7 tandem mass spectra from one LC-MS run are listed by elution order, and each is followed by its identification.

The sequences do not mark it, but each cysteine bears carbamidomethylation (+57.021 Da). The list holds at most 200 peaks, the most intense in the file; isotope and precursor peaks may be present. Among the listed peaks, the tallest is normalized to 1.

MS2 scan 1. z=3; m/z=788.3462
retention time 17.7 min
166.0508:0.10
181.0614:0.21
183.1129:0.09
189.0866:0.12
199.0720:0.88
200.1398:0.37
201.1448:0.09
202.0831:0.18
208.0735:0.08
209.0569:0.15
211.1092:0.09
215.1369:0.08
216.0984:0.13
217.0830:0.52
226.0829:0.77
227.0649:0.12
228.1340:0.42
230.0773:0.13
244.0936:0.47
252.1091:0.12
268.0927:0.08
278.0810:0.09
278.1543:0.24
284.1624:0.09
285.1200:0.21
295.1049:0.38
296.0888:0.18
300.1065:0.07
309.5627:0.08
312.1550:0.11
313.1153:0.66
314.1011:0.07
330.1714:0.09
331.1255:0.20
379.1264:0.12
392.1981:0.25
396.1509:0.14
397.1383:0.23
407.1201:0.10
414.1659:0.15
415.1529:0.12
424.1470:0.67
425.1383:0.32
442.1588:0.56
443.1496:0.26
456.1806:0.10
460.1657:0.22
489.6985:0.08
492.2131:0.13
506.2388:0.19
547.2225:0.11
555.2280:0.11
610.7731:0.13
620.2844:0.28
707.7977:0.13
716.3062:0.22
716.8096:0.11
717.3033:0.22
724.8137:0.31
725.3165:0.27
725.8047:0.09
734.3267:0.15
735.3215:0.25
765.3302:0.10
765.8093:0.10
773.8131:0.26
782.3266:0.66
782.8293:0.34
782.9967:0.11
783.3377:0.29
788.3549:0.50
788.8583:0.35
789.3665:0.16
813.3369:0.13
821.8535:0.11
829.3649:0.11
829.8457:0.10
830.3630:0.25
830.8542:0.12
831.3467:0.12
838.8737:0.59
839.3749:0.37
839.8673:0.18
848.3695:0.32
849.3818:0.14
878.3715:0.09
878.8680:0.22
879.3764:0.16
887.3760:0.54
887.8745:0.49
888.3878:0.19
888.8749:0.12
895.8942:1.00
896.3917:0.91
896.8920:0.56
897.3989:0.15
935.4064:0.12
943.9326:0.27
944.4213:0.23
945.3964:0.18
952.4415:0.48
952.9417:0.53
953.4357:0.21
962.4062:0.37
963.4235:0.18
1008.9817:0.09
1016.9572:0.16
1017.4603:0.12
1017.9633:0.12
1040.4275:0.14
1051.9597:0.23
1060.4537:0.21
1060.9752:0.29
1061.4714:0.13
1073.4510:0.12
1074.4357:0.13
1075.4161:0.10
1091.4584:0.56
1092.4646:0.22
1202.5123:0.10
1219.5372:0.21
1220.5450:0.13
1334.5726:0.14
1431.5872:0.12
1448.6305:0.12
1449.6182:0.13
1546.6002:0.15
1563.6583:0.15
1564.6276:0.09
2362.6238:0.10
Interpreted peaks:
internal SE-CO	189.0866
internal SE-H2O	199.0720
internal IN-CO	200.1398
internal IN-CO iso1	201.1448
internal NS	202.0831
a2+	216.0984
internal SE	217.0830
b2-H2O+	226.0829
b2-NH3+	227.0649
internal IN	228.1340
internal DN	230.0773
b2+	244.0936
y2+	278.1543
b3-H2O+	313.1153
b3-NH3+	314.1011
b3+	331.1255
y3+	392.1981
b4-H2O+	442.1588
b4-NH3+	443.1496
b4+	460.1657
y4+	506.2388
y5+	620.2844
y12-NH3++	716.3062
y12-NH3++ iso1	716.8096
y6-NH3+	717.3033
y12++	724.8137
y12++ iso1	725.3165
y6+	734.3267
y13-NH3++	773.8131
y13++	782.3266
y13++ iso1	782.8293
y13++ iso2	783.3377
y14-NH3++	830.3630
y14++	838.8737
y14++ iso1	839.3749
y7+	848.3695
y15-NH3++	887.3760
y15-NH3++ iso1	887.8745
y15++	895.8942
y15++ iso1	896.3917
y15++ iso2	896.8920
y15++ iso3	897.3989
y16-NH3++	943.9326
y8-NH3+	945.3964
y16++	952.4415
y16++ iso1	952.9417
y16++ iso2	953.4357
y8+	962.4062
y17++	1016.9572
y17++ iso1	1017.4603
y17++ iso2	1017.9633
y18-NH3++	1051.9597
y9-H2O+	1073.4510
y9-NH3+	1074.4357
y9+	1091.4584
y9+ iso1	1092.4646
y10-NH3+	1202.5123
y10+	1219.5372
y10+ iso1	1220.5450
y11+	1334.5726
y12-NH3+	1431.5872
y12+	1448.6305
y13+	1563.6583
Candidate peptides: {"ENSEINLDNDKENNNNNNMK": "confident"}
Error: +3.2 ppm
Explained intensity: 66%
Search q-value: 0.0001
Observed mass: 2362.017 Da
Residues the ladder does not order: E1-N2, M19-K20

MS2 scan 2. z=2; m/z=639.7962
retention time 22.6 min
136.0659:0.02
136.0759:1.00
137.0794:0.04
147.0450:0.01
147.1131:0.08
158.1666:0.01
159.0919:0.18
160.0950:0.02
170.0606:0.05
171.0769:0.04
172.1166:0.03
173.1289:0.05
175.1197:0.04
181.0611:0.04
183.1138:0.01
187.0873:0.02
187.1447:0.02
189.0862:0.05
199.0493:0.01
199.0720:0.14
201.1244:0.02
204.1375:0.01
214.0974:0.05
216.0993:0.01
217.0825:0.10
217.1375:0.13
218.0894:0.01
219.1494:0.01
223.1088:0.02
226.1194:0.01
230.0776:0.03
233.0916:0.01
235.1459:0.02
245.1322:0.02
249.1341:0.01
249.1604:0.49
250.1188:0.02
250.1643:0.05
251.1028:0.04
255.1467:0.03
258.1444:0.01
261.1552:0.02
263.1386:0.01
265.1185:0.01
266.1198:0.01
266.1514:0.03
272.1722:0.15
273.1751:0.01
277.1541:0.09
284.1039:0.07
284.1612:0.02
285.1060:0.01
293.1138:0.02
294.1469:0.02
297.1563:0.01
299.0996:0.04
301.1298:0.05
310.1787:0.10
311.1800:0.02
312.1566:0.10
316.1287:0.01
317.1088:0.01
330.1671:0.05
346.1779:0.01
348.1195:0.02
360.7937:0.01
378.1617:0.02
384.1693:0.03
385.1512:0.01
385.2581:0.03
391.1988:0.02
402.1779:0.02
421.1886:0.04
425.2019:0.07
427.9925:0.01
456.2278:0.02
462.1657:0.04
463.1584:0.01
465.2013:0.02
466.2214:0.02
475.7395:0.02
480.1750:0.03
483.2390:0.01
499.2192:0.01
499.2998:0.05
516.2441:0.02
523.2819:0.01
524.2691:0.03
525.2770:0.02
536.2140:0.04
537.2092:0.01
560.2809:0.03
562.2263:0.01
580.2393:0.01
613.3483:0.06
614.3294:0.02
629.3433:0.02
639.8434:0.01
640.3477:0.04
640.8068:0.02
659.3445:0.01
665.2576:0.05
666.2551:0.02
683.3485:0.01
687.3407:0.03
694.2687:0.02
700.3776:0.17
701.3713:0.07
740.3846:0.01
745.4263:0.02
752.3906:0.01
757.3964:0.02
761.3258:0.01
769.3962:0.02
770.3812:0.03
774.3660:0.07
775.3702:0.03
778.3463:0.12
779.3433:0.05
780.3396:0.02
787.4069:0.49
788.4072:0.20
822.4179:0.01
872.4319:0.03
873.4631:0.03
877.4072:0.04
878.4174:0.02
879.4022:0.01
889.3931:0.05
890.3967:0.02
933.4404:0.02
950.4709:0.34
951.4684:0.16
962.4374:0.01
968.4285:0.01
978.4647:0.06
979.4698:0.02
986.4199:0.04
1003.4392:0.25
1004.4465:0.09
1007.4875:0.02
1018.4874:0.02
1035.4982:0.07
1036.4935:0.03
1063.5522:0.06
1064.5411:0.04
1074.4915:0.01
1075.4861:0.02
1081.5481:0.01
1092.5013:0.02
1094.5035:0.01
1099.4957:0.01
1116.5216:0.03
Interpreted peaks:
y1+	147.1131
W immonium	159.0919
W immonium iso1	160.0950
y2+	261.1552
b2-NH3+	284.1039
b2-NH3+ iso1	285.1060
b2+	301.1298
b3-H2O+	384.1693
b3-NH3+	385.1512
b3+	402.1779
y3+	421.1886
b4-H2O+	483.2390
y4+	536.2140
b5+	614.3294
y5+	665.2576
y5+ iso1	666.2551
y6+	778.3463
y6+ iso1	779.3433
y6+ iso2	780.3396
y7+	877.4072
y7+ iso1	878.4174
y8+	978.4647
y8+ iso1	979.4698
y9-H2O+	1074.4915
y9-H2O+ iso1	1075.4861
y9+	1092.5013
Candidate peptides: {"WNTVIEDCNK": "probable"}
Error: +5.3 ppm
Explained intensity: 14%
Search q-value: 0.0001
Observed mass: 1277.578 Da
Residues the ladder does not order: none

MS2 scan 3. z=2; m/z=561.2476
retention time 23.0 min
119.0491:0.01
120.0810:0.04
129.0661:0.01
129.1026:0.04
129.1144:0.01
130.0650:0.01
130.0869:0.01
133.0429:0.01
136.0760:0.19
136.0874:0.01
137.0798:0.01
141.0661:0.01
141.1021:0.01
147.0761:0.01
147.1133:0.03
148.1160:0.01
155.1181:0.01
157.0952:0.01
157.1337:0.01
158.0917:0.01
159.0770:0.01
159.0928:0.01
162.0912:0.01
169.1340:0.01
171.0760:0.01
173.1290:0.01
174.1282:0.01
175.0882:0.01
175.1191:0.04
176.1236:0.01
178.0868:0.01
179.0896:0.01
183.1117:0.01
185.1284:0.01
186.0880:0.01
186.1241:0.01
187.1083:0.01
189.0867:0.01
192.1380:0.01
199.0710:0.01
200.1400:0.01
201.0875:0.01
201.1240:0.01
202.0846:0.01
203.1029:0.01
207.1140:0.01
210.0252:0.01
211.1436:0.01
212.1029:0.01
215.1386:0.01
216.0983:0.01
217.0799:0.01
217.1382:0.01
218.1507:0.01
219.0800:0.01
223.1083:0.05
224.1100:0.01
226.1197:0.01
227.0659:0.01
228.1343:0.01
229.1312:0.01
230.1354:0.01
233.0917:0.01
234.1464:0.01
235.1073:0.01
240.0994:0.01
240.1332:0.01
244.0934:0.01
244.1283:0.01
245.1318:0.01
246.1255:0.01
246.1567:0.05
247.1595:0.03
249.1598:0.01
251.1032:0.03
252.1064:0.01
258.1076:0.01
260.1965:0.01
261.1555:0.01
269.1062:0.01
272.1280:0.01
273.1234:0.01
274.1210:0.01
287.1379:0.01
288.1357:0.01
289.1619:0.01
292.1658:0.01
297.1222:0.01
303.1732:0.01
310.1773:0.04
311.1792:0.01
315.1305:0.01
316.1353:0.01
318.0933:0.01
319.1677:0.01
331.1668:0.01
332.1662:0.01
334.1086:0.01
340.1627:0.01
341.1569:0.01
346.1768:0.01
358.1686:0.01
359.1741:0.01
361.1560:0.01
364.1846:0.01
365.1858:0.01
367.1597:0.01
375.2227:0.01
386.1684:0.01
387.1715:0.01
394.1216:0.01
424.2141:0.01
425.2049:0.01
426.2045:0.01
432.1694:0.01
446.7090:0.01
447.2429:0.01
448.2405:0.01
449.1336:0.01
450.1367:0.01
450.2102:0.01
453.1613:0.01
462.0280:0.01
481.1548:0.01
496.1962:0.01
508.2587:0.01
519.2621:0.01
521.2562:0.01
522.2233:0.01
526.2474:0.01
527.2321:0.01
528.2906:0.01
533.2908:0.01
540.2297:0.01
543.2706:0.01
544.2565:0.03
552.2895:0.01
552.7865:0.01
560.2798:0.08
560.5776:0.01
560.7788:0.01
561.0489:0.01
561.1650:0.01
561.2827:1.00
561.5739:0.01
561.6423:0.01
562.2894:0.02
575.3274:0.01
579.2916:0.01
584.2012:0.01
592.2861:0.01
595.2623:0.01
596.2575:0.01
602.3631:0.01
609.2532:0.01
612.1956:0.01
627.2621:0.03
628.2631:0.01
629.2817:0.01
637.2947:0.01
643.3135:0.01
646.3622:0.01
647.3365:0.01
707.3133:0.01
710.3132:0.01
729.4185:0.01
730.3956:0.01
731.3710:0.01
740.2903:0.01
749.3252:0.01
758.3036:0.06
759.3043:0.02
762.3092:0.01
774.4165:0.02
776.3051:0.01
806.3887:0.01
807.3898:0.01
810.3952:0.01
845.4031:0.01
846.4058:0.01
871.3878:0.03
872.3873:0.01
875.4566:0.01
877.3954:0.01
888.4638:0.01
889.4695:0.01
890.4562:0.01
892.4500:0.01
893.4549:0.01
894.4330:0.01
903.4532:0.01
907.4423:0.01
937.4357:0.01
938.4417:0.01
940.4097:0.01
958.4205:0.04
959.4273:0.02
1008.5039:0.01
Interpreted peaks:
y1-H2O+	129.1026
y1-NH3+	130.0869
Y immonium	136.0760
Y immonium iso1	137.0798
y1+	147.1133
y1+ iso1	148.1160
internal SI-CO	173.1290
internal SI-H2O	183.1117
internal SI	201.1240
internal IM-CO	217.1382
internal MS	219.0800
a2+	223.1083
a2+ iso1	224.1100
b2-H2O+	233.0917
internal IM	245.1318
b2+	251.1032
b2+ iso1	252.1064
y2-H2O+	292.1658
y2+	310.1773
y2+ iso1	311.1792
internal SDD	318.0933
internal SIM	332.1662
internal MSD	334.1086
b3-H2O+	346.1768
b3+	364.1846
y3+	425.2049
y3+ iso1	426.2045
internal MSDD	449.1336
internal MSDD iso1	450.1367
internal SDDY	481.1548
y4-H2O+	522.2233
y4+	540.2297
y5-H2O+	609.2532
y5+	627.2621
y5+ iso1	628.2631
y6-H2O+	740.2903
y6+	758.3036
y6+ iso1	759.3043
y7+	871.3878
y7+ iso1	872.3873
y8-H2O+	940.4097
y8+	958.4205
y8+ iso1	959.4273
Candidate peptides: {"YSIMSDDYK": "confident"}
Error: +5.3 ppm
Explained intensity: 29%
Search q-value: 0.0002
Observed mass: 1120.481 Da
Residues the ladder does not order: none

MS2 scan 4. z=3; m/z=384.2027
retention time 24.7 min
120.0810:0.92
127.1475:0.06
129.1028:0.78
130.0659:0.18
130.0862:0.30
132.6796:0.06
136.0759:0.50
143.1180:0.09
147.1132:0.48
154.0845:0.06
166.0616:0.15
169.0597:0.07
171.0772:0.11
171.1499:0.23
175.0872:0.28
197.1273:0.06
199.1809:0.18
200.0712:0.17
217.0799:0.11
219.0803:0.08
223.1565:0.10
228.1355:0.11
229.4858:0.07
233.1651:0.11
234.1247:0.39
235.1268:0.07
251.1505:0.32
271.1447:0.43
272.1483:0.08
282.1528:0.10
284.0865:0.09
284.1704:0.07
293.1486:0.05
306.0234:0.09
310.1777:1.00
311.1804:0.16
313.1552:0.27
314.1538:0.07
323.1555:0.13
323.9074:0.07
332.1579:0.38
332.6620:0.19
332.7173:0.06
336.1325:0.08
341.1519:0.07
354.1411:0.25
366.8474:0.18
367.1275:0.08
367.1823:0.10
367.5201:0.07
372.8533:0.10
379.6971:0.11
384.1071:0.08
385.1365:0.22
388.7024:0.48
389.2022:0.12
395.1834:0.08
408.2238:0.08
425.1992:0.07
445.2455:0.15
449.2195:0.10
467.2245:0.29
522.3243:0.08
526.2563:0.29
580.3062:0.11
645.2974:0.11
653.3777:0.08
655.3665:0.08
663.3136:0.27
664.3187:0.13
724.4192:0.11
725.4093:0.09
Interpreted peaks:
F immonium	120.0810
y1-H2O+	129.1028
y1-NH3+	130.0862
Y immonium	136.0759
y1+	147.1132
internal IH-CO	223.1565
a2+	234.1247
a2+ iso1	235.1268
internal IH	251.1505
y2-NH3+	293.1486
y2+	310.1777
y2+ iso1	311.1804
y5-H2O++	323.1555
y5++	332.1579
y5++ iso1	332.6620
internal HTD-H2O	336.1325
internal HTD	354.1411
y6-H2O++	379.6971
y6++	388.7024
y6++ iso1	389.2022
y3+	425.1992
y7++	445.2455
internal IHTD	467.2245
y4+	526.2563
y5-H2O+	645.2974
y5+	663.3136
y5+ iso1	664.3187
Candidate peptides: {"NFLIHTDYK": "confident"}
Error: +3.8 ppm
Explained intensity: 61%
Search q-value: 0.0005
Observed mass: 1149.586 Da
Residues the ladder does not order: N1-F2

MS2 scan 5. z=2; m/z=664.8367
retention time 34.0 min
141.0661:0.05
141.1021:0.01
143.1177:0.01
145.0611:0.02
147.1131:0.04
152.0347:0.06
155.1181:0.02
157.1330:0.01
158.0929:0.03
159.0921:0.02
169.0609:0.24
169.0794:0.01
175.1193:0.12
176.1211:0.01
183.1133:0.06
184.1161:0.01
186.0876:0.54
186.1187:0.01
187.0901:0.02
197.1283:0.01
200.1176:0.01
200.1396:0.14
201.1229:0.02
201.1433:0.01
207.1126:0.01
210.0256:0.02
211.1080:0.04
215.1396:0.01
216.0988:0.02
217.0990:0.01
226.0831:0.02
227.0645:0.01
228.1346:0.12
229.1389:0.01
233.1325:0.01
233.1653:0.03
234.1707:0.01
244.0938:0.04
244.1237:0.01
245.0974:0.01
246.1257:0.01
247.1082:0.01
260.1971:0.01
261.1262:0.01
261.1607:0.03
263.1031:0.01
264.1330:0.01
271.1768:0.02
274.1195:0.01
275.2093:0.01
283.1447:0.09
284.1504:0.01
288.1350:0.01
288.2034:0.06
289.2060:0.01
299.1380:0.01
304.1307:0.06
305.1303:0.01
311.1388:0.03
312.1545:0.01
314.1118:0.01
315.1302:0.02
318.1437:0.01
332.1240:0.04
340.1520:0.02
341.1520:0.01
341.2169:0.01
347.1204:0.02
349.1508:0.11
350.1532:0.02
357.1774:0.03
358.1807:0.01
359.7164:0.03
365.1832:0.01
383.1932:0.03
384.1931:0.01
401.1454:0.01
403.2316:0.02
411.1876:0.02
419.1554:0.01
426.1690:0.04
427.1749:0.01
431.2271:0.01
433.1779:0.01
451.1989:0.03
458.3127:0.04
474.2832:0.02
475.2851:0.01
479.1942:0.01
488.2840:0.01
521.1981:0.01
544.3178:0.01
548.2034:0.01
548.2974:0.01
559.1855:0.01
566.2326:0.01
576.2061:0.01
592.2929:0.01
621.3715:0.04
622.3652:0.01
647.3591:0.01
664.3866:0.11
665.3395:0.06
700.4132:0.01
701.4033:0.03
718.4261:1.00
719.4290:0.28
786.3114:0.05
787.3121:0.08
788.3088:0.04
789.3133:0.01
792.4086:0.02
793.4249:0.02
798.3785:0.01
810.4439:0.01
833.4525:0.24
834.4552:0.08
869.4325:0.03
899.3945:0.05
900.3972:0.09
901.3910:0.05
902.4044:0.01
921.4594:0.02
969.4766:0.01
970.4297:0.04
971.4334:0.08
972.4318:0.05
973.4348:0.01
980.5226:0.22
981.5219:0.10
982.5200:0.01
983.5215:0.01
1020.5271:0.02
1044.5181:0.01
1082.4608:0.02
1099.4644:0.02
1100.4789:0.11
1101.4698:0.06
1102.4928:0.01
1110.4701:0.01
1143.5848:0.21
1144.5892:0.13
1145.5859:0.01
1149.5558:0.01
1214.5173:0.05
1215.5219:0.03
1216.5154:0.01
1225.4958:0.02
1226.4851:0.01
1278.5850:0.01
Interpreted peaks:
a2+	158.0929
b2-NH3+	169.0609
y1+	175.1193
y1+ iso1	176.1211
b2+	186.0876
b2+ iso1	187.0901
internal PY	261.1262
internal FD	263.1031
y2-NH3+	271.1768
internal YF-CO	283.1447
internal YF-CO iso1	284.1504
y2+	288.2034
y2+ iso1	289.2060
internal YF	311.1388
internal PYG	318.1437
b3-NH3+	332.1240
b3+	349.1508
b3+ iso1	350.1532
y6++	359.7164
internal YFD	426.1690
internal YFD iso1	427.1749
internal PYGI	431.2271
y4+	458.3127
b4-NH3+	479.1942
internal PYGII	544.3178
y5+	621.3715
y6-NH3+	701.4033
y6+	718.4261
y6+ iso1	719.4290
y7+	833.4525
y7+ iso1	834.4552
y8+	980.5226
y8+ iso1	981.5219
y8+ iso2	982.5200
y8+ iso3	983.5215
y9+	1143.5848
y9+ iso1	1144.5892
y9+ iso2	1145.5859
Candidate peptides: {"GQYFDPYGIIR": "confident"}
Error: +2.1 ppm
Explained intensity: 59%
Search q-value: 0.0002
Observed mass: 1327.659 Da
Residues the ladder does not order: G1-Q2, G8-I9
Likely also present: NILFINEEVESIDSDKK, 3+, precursor 665.01. Ions: y1+ 147.1131, b2+ 228.1346, y2+ 275.2093, b3+ 341.2169, b4+ 488.2840, y5+ 592.2929, y7+ 792.4086, y8+ 921.4594, y9+ 1020.5271

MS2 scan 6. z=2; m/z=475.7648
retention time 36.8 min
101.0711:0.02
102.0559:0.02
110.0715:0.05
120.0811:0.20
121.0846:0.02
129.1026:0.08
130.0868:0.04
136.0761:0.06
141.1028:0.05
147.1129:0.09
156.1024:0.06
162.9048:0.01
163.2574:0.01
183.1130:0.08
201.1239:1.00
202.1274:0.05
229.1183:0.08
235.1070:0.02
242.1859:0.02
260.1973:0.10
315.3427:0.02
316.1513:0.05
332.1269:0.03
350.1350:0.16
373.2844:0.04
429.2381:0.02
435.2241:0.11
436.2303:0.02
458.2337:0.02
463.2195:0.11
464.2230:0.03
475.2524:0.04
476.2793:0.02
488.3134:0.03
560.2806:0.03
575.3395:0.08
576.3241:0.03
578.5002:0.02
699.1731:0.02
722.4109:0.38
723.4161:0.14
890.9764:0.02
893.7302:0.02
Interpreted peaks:
F immonium	120.0811
F immonium iso1	121.0846
y1-H2O+	129.1026
y1-NH3+	130.0868
y1+	147.1129
a2+	201.1239
a2+ iso1	202.1274
b2+	229.1183
internal FS	235.1070
y2-H2O+	242.1859
y2+	260.1973
internal SDI	316.1513
internal FSD-H2O	332.1269
internal FSD	350.1350
y3+	373.2844
internal SDII	429.2381
a4+	435.2241
a4+ iso1	436.2303
b4+	463.2195
b4+ iso1	464.2230
y4+	488.3134
y5+	575.3395
y6+	722.4109
y6+ iso1	723.4161
Candidate peptides: {"DIFSDIIK": "confident"}
Error: +3.2 ppm
Explained intensity: 84%
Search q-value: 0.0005
Observed mass: 949.515 Da
Residues the ladder does not order: D1-I2

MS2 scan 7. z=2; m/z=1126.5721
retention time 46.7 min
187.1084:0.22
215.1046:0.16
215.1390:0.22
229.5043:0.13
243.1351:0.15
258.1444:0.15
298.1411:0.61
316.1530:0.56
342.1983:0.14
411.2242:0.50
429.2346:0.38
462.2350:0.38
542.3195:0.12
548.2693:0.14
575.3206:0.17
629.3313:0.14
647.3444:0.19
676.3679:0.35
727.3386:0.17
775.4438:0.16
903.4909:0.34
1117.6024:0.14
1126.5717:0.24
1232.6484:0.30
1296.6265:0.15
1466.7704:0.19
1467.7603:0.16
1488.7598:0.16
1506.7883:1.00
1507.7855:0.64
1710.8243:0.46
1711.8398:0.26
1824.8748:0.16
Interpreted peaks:
a2+	187.1084
b2+	215.1046
internal TL	215.1390
y2-H2O+	258.1444
b3-H2O+	298.1411
b3+	316.1530
b4-H2O+	411.2242
b4+	429.2346
y3+	462.2350
b5+	542.3195
y4+	575.3206
y5+	676.3679
y6+	775.4438
y7+	903.4909
precursor++	1126.5717
y10+	1232.6484
y12+	1466.7704
y14+	1710.8243
y14+ iso1	1711.8398
Candidate peptides: {"DVTLIDESFDTIQVTLWEK": "confident"}
Error: +1.6 ppm
Explained intensity: 62%
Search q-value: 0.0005
Observed mass: 2251.130 Da
Residues the ladder does not order: D1-V2, D6-E7, S8-F9, D10-I12, W17-K19

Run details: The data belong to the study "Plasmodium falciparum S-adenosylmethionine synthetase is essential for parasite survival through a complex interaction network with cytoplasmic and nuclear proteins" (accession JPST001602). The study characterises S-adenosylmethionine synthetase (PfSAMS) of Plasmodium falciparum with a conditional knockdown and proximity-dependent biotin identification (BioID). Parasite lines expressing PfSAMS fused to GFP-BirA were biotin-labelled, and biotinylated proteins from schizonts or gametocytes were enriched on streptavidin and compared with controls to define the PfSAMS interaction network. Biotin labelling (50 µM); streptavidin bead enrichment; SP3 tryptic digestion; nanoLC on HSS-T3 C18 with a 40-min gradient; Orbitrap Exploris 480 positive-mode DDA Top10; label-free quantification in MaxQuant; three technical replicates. Sample details: organism: Plasmodium falciparum; strain: NF54; extract: streptavidin pull-down of biotinylated proteins; method: nanoLC-MS/MS Orbitrap Exploris 480 DDA positive mode. Digested with trypsin. The fragments were produced by HCD.